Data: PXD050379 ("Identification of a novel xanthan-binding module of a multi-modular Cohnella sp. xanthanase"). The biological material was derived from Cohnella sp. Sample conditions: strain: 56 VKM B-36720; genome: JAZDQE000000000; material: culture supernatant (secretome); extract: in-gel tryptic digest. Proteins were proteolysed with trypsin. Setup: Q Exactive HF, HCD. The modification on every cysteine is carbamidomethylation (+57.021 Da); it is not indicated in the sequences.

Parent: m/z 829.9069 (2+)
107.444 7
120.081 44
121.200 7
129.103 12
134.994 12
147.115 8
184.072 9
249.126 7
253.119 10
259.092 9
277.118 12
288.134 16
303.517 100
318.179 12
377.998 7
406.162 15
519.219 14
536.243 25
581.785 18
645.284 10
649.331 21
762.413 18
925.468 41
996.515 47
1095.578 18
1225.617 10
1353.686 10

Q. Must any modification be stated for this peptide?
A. Yes. To be listed: dioxidation on W11.

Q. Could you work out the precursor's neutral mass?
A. 1657.799 Da. Working: subtract the proton mass 1.00728 from the m/z, then multiply by 2.

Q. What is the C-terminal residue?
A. Lysine, symbol K.

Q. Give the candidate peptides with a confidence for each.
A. ASFEEVAYLLW[Dioxidation]NGK
Certainty: fairly high

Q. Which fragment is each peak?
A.
* 996.515 = y8
* 120.081 = F immonium
* 925.468 = y7
* 536.243 = y4
* 649.331 = y5
* 1095.578 = y9
* 762.413 = y6
* 288.134 = b3-H2O
* 406.162 = int. FEE
* 519.219 = y4-NH3
* 129.103 = y1-H2O
* 277.118 = int. FE
* 318.179 = y3
* 645.284 = b6-H2O
* 1353.686 = y11
* 259.092 = int. EE
* 147.115 = y1

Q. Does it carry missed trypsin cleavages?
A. No missed sites.